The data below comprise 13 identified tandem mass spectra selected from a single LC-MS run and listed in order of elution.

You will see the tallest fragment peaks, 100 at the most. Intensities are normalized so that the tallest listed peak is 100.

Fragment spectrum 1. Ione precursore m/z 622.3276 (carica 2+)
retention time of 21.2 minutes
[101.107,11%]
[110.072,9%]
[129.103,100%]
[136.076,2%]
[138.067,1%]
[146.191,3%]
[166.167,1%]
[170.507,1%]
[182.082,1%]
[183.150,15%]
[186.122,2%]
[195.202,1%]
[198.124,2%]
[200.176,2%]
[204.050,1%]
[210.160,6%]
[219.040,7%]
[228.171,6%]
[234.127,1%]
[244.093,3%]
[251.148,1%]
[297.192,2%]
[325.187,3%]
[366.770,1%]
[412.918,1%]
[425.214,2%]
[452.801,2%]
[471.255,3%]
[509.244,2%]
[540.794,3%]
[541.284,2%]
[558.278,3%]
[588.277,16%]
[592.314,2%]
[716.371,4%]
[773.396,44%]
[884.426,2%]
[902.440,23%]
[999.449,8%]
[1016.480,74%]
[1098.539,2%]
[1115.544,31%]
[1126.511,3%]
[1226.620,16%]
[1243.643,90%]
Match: KVNEGKYRSY
Confidence: high
Fragment matches:
* 101.11 = a1
* 136.08 = imm Y
* 182.08 = y1
* 186.12 = int. GK
* 200.18 = a2
* 210.16 = b2-18
* 228.17 = b2
* 244.09 = int. NE
* 325.19 = b3-17
* 425.21 = y3
* 471.26 = b4
* 558.28 = y9^2
* 588.28 = y4
* 716.37 = y5
* 773.40 = y6
* 884.43 = y7-18
* 902.44 = y7
* 999.45 = y8-17
* 1016.48 = y8
* 1098.54 = y9-17
* 1115.54 = y9
* 1243.64 = p

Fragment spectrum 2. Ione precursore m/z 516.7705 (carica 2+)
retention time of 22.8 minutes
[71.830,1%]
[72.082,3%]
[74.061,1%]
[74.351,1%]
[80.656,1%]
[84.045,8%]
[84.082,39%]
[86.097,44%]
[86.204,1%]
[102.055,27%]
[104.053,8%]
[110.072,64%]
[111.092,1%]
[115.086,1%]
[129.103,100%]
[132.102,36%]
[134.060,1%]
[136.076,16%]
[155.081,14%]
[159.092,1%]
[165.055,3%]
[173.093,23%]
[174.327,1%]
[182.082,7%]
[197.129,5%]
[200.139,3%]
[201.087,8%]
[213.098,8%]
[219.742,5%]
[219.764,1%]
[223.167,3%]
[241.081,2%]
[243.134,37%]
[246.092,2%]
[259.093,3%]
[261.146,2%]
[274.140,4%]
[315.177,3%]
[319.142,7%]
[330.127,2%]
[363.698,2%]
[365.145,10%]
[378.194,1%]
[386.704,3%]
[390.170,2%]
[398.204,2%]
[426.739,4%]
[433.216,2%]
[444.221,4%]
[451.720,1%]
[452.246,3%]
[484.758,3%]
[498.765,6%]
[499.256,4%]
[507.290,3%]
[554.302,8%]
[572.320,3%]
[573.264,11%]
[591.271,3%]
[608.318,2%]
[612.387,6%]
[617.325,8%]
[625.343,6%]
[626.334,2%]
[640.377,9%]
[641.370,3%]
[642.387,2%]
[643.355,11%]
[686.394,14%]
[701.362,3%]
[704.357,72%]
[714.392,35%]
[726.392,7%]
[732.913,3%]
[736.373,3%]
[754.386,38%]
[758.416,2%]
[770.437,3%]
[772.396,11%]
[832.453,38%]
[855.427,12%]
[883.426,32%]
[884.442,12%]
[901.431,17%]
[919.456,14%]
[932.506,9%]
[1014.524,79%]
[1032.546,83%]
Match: EAKSRAEEL
Confidence: high
Fragment matches:
* 84.05 = imm E-18
* 84.08 = imm K-17
* 86.10 = imm L/I
* 102.06 = a1
* 132.10 = y1
* 173.09 = a2
* 201.09 = b2
* 243.13 = y2-18
* 261.15 = y2
* 315.18 = int. SRA
* 330.13 = int. AEE
* 378.19 = b7-17^2
* 386.70 = b7^2
* 398.20 = b4-18
* 444.22 = int. SRAE
* 452.25 = y8^2
* 554.30 = b5-18
* 572.32 = b5
* 617.33 = y5
* 625.34 = b6-18
* 626.33 = b6-17
* 643.36 = b6
* 704.36 = y6
* 754.39 = b7-18
* 772.40 = b7
* 832.45 = y7
* 883.43 = b8-18
* 901.43 = b8

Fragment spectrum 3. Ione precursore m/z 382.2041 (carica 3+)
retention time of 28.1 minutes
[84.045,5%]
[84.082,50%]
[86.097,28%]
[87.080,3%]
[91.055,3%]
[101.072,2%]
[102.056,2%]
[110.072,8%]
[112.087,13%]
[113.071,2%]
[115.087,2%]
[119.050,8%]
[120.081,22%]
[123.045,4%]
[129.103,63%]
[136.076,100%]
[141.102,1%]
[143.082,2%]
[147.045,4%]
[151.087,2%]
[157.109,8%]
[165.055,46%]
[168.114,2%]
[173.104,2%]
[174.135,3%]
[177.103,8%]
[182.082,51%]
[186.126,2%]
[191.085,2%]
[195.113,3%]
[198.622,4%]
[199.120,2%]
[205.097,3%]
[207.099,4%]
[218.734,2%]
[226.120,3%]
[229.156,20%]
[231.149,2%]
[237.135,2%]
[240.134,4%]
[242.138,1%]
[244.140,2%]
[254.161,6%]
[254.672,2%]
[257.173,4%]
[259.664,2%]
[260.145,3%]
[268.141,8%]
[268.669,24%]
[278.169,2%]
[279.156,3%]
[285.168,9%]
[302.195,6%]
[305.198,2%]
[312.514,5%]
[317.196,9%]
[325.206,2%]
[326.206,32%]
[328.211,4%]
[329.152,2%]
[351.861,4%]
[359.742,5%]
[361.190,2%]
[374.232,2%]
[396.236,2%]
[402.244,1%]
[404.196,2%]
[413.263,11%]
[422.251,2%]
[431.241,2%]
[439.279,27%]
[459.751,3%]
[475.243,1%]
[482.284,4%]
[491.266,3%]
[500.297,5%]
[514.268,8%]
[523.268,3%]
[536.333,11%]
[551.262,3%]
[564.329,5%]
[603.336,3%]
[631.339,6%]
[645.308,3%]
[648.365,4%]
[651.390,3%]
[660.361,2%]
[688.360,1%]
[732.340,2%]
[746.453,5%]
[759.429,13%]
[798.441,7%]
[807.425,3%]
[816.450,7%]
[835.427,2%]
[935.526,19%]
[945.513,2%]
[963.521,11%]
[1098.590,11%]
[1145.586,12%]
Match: RQKSMKGFY
Confidence: high
Fragment matches:
* 84.05 = imm Q-17
* 84.08 = imm K-17
* 101.07 = imm Q
* 112.09 = imm R-17
* 120.08 = imm F
* 136.08 = imm Y
* 182.08 = y1
* 198.62 = b3-17^2
* 242.14 = b4-17^2
* 257.17 = a2
* 268.14 = b2-17
* 285.17 = b2
* 329.15 = y2
* 396.24 = b3-17
* 404.20 = int. SMKG
* 413.26 = b3
* 482.28 = b4-18
* 500.30 = b4
* 514.27 = y4
* 631.34 = b5
* 645.31 = y5
* 732.34 = y6
* 759.43 = b6
* 798.44 = b7-18
* 816.45 = b7
* 935.53 = a8
* 945.51 = b8-18
* 963.52 = b8

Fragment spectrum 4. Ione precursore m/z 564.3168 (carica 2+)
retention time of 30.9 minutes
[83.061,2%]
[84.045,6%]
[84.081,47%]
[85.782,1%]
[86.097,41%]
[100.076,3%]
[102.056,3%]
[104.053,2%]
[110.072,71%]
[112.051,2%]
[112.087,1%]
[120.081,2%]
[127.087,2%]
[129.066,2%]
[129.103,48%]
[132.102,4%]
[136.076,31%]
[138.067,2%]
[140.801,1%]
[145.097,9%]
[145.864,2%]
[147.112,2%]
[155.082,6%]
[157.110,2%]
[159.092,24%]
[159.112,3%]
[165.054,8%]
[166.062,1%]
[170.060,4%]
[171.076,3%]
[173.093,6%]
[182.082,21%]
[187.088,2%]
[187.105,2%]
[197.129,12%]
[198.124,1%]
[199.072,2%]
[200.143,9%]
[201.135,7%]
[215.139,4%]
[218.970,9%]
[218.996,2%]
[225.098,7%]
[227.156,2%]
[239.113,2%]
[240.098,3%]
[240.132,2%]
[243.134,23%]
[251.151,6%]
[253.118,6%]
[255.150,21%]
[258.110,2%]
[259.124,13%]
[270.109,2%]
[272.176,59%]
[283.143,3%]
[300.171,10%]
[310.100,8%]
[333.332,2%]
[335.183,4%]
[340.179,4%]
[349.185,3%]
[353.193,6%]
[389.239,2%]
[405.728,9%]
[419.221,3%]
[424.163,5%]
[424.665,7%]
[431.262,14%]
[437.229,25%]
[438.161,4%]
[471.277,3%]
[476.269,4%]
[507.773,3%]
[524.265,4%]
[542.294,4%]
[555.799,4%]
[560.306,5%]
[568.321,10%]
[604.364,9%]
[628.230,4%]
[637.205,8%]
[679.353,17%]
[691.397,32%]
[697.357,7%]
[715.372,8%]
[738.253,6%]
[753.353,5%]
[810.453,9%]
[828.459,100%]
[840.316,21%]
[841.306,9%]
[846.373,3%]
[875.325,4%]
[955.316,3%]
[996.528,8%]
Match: WLHSKSKEI
Confidence: high
Fragment matches:
* 84.05 = imm E-18
* 84.08 = imm K-17
* 86.10 = imm L/I
* 102.06 = imm E
* 110.07 = imm H
* 132.10 = y1
* 159.09 = imm W
* 225.10 = int. HS
* 243.13 = y2-18
* 251.15 = int. LH
* 272.18 = a2
* 300.17 = b2
* 335.18 = int. HSK-18
* 353.19 = int. HSK
* 389.24 = y3
* 405.73 = y7-18^2
* 419.22 = b3-18
* 431.26 = int. SKSK
* 437.23 = b3
* 471.28 = y8^2
* 476.27 = y4
* 524.27 = b4
* 555.80 = p-17^2
* 604.36 = y5
* 691.40 = y6
* 810.45 = y7-18
* 828.46 = y7
* 996.53 = b8

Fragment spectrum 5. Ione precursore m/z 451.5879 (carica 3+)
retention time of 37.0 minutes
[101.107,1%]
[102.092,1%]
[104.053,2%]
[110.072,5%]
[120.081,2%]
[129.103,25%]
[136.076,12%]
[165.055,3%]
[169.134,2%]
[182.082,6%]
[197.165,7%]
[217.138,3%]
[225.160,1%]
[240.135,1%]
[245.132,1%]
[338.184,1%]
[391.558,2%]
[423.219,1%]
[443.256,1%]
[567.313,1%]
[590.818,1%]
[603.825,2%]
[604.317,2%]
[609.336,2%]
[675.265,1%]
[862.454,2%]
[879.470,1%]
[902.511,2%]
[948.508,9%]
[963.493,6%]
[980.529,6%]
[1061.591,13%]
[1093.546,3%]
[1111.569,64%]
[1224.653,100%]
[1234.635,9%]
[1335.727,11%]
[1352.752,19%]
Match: KIMTNRLRSAY
Confidence: high
Fragment matches:
* 101.11 = a1
* 104.05 = imm M
* 136.08 = imm Y
* 182.08 = y1
* 217.14 = int. IM-28
* 225.16 = b2-17
* 245.13 = int. IM
* 603.83 = y10-18^2
* 604.32 = y10-17^2
* 609.34 = y5
* 862.45 = y7-17
* 963.49 = y8-17
* 980.53 = y8
* 1111.57 = y9
* 1224.65 = y10
* 1352.75 = p

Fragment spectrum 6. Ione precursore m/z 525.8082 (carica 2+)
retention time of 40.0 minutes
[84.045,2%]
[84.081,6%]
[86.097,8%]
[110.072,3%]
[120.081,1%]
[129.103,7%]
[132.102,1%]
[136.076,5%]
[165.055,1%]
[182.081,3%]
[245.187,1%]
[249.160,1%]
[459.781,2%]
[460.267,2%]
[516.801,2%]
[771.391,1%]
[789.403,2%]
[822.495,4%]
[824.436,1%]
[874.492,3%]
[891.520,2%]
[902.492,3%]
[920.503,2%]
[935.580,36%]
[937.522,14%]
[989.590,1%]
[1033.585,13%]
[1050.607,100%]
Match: DSRRKYLL
Confidence: fairly high
Fragment matches:
* 84.08 = imm K-17
* 86.10 = imm L/I
* 132.10 = y1
* 136.08 = imm Y
* 245.19 = y2
* 459.78 = y7-17^2
* 460.27 = b7^2
* 516.80 = p-18^2
* 789.40 = b6-17
* 902.49 = b7-17
* 935.58 = y7
* 1050.61 = p

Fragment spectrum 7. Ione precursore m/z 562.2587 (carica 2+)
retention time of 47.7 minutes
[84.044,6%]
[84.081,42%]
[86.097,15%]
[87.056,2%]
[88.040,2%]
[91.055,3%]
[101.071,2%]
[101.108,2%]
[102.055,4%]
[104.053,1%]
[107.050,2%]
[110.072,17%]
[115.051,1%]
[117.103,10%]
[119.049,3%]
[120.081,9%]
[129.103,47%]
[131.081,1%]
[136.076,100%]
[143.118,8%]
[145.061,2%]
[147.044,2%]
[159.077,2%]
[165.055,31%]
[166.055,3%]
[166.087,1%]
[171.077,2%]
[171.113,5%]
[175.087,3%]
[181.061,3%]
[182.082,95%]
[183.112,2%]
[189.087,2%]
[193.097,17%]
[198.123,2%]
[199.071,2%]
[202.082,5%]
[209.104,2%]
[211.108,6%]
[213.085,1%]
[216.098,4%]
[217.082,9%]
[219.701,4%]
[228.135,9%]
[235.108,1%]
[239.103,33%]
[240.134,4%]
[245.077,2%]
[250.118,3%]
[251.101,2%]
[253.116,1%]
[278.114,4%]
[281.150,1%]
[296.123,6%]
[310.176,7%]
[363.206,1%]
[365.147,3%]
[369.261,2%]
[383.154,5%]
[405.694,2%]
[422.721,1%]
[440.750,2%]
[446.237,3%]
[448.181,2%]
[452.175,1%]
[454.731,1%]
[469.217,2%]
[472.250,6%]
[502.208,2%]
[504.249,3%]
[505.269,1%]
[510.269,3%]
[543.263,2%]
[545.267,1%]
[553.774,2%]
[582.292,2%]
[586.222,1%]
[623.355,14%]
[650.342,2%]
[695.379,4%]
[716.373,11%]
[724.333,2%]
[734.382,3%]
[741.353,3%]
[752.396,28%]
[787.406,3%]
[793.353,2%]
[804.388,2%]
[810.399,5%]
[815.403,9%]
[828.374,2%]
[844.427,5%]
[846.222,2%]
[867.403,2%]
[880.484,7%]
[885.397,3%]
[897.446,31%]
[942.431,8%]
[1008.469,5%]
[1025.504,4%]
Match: KSFTNYSGGY
Confidence: high
Fragment matches:
* 84.08 = imm K-17
* 87.06 = imm N
* 101.11 = a1
* 120.08 = imm F
* 136.08 = imm Y
* 182.08 = y1
* 198.12 = b2-18
* 202.08 = int. SGG
* 239.10 = y2
* 278.11 = y3-18
* 296.12 = y3
* 363.21 = b3
* 365.15 = y4-18
* 383.15 = y4
* 405.69 = b7-18^2
* 446.24 = b4-18
* 724.33 = b6-17
* 741.35 = b6
* 828.37 = b7
* 867.40 = b8-18
* 885.40 = b8
* 942.43 = b9

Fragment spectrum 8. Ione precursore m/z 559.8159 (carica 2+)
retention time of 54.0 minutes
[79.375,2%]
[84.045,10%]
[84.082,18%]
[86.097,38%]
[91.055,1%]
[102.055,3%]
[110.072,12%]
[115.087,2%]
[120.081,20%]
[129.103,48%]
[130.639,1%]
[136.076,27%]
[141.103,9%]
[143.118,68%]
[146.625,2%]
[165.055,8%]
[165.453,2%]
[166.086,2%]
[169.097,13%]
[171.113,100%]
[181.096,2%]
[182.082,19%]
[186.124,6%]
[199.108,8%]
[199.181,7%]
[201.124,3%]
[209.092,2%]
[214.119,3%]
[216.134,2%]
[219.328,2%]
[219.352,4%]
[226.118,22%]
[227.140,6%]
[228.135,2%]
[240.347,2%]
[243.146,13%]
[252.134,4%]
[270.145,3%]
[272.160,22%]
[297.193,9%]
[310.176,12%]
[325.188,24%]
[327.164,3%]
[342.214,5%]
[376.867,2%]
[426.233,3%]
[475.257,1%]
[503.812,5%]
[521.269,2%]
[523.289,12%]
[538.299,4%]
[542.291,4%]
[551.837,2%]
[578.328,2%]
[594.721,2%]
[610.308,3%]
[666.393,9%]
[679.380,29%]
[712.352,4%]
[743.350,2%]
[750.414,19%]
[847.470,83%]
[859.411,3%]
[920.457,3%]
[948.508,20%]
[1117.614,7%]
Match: AVTPAGVVNKY
Confidence: high
Fragment matches:
* 84.08 = imm K-17
* 136.08 = imm Y
* 141.10 = int. PA-28
* 143.12 = a2
* 169.10 = int. PA
* 171.11 = b2
* 181.10 = int. TP-18
* 182.08 = y1
* 186.12 = int. VN-28
* 199.11 = int. TP
* 201.12 = int. VT
* 214.12 = int. VN
* 226.12 = int. PAG
* 228.14 = int. AGV
* 243.15 = int. NK
* 252.13 = int. TPA-18
* 270.15 = int. TPA
* 272.16 = b3
* 310.18 = y2
* 325.19 = int. PAGV
* 327.16 = int. TPAG
* 342.21 = int. VNK
* 523.29 = y4
* 538.30 = int. PAGVVN
* 578.33 = b7-18
* 679.38 = y6
* 750.41 = y7
* 847.47 = y8
* 948.51 = y9

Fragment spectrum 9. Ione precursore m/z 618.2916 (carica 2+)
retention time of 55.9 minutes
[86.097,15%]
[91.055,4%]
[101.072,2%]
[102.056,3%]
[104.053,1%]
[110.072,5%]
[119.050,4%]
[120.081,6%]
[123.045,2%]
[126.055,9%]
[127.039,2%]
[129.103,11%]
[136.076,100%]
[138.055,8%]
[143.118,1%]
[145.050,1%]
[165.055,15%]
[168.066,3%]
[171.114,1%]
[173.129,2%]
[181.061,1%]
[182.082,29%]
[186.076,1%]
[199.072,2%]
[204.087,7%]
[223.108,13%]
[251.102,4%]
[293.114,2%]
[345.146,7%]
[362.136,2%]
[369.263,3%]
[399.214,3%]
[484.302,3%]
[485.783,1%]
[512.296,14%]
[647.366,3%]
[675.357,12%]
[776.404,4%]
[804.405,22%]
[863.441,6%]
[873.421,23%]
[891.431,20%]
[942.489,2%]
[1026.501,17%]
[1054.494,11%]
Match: RNQLYESYY
Confidence: high
Fragment matches:
* 86.10 = imm L/I
* 101.07 = imm Q
* 102.06 = imm E
* 136.08 = imm Y
* 182.08 = y1
* 223.11 = int. SY-28
* 251.10 = int. SY
* 293.11 = int. YE
* 345.15 = y2
* 399.21 = b3
* 484.30 = a4
* 512.30 = b4
* 647.37 = a5
* 675.36 = b5
* 776.40 = a6
* 804.41 = b6
* 863.44 = a7
* 873.42 = b7-18
* 891.43 = b7
* 1026.50 = a8
* 1054.49 = b8

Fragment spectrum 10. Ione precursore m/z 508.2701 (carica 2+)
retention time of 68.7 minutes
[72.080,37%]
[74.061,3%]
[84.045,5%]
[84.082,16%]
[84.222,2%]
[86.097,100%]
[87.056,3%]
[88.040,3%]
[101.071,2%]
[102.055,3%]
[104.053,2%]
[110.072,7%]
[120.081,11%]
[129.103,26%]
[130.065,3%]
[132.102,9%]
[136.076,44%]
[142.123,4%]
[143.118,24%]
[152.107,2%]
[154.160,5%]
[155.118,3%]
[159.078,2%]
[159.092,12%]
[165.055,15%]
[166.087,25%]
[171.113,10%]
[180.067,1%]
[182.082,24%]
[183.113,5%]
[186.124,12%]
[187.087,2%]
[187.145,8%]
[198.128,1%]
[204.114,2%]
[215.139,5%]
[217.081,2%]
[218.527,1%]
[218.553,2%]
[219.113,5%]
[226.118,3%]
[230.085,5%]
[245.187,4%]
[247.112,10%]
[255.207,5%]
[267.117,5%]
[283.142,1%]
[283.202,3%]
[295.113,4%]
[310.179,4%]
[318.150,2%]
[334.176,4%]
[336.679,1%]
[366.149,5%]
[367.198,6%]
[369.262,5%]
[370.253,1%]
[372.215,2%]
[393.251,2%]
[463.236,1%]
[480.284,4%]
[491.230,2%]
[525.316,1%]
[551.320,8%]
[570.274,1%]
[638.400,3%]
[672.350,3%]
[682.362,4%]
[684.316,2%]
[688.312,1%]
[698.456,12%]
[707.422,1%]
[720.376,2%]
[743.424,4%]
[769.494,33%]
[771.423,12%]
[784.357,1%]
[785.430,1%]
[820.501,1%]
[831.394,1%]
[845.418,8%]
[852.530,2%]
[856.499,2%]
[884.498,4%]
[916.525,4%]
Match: AVYMALGKY
Confidence: high
Fragment matches:
* 72.08 = imm V
* 84.08 = imm K-17
* 86.10 = imm L/I
* 104.05 = imm M
* 136.08 = imm Y
* 143.12 = a2
* 171.11 = b2
* 182.08 = y1
* 186.12 = int. GK
* 267.12 = int. YM-28
* 295.11 = int. YM
* 310.18 = y2
* 334.18 = b3
* 366.15 = int. YMA
* 367.20 = y3
* 480.28 = y4
* 551.32 = y5
* 682.36 = y6
* 845.42 = y7
Probable co-eluting peptide: VM[Oxidation]APRTVLL, charge 2, m/z 508.30; its peaks: y1 132.10, y2 245.19, b2 247.11, b3 318.15, b6 672.35, y6 698.46, y7 769.49, b7 771.42, y8 916.53

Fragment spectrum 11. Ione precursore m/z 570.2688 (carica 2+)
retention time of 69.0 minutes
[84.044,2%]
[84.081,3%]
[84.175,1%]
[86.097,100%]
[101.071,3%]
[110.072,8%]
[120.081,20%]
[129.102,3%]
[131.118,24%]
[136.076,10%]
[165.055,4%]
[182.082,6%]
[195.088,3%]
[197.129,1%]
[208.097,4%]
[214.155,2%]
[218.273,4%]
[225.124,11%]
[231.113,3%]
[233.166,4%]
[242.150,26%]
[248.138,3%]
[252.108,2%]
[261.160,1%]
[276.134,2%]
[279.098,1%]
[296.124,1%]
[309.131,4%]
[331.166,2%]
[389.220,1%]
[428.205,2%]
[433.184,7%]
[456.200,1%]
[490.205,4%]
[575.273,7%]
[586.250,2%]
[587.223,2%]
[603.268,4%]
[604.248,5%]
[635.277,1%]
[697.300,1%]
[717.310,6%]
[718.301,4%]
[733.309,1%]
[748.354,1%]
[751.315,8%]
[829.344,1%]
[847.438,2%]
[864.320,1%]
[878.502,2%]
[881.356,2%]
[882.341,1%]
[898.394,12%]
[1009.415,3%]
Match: IQFFNGHNY
Confidence: high
Fragment matches:
* 84.04 = imm Q-17
* 86.10 = imm L/I
* 101.07 = imm Q
* 110.07 = imm H
* 120.08 = imm F
* 136.08 = imm Y
* 182.08 = y1
* 195.09 = int. GH
* 214.16 = a2
* 225.12 = b2-17
* 242.15 = b2
* 248.14 = int. QF-28
* 252.11 = int. HN
* 276.13 = int. QF
* 279.10 = y2-17
* 296.12 = y2
* 309.13 = int. NGH
* 389.22 = b3
* 433.18 = y3
* 456.20 = int. FNGH
* 490.21 = y4
* 587.22 = y5-17
* 604.25 = y5
* 751.32 = y6
* 881.36 = y7-17
* 898.39 = y7
* 1009.42 = y8-17

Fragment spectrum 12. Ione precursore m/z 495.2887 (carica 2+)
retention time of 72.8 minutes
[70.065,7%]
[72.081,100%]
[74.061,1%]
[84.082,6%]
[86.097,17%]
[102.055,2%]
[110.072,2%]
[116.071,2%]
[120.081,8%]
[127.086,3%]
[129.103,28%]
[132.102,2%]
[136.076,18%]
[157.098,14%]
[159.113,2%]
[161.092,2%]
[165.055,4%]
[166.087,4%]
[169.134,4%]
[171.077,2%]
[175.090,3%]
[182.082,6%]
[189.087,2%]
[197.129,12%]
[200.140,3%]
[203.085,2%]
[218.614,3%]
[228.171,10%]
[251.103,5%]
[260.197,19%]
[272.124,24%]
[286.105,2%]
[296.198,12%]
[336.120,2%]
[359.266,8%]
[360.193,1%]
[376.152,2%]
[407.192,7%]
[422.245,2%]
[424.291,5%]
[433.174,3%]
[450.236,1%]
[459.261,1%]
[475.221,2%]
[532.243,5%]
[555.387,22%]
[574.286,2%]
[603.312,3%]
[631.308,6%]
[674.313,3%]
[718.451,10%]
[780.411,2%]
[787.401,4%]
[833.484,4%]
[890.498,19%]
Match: VGDYPVVKL
Confidence: high
Fragment matches:
* 70.07 = imm P
* 72.08 = imm V
* 84.08 = imm K-17
* 86.10 = imm L/I
* 129.10 = a2
* 132.10 = y1
* 136.08 = imm Y
* 157.10 = b2
* 169.13 = int. PV-28
* 197.13 = int. PV
* 228.17 = int. VK
* 260.20 = y2
* 272.12 = b3
* 296.20 = int. PVV
* 336.12 = int. GDY
* 359.27 = y3
* 360.19 = int. YPV
* 376.15 = int. DYP
* 424.29 = int. PVVK
* 433.17 = int. GDYP
* 459.26 = int. YPVV
* 475.22 = int. DYPV
* 532.24 = b5
* 555.39 = y5
* 603.31 = a6
* 631.31 = b6
* 718.45 = y6
* 833.48 = y7
* 890.50 = y8

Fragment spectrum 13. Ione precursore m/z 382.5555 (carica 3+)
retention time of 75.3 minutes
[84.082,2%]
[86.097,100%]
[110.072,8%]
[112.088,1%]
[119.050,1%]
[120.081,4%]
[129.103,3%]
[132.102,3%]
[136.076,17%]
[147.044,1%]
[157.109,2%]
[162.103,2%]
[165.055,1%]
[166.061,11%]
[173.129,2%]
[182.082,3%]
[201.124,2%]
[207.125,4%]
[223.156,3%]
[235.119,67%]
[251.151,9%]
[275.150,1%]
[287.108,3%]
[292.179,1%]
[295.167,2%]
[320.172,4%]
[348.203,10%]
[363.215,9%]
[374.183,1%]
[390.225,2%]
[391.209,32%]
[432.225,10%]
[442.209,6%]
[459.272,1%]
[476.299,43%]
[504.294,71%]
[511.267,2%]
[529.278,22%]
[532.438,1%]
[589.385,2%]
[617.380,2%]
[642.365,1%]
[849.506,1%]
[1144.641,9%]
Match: RYALLPHLY
Confidence: high
Fragment matches:
* 86.10 = imm L/I
* 110.07 = imm H
* 112.09 = imm R-17
* 136.08 = imm Y
* 182.08 = y1
* 207.13 = int. PH-28
* 223.16 = int. HL-28
* 235.12 = int. PH
* 251.15 = int. HL
* 292.18 = a2
* 295.17 = y2
* 320.17 = b2
* 348.20 = int. LPH
* 363.22 = a3
* 374.18 = b3-17
* 391.21 = b3
* 432.23 = y3
* 476.30 = a4
* 504.29 = b4
* 511.27 = y4-18
* 529.28 = y4
* 589.39 = a5
* 617.38 = b5
* 642.37 = y5

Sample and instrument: The sample derives from Homo sapiens. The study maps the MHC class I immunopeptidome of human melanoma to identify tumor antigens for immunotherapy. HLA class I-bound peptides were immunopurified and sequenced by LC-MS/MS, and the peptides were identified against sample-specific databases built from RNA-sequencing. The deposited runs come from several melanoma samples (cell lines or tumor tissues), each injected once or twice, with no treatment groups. Sample conditions: extract: MHC class I immunoprecipitated peptides. Proteolytic digestion was not part of the sample preparation. Source instrument: orbitrap.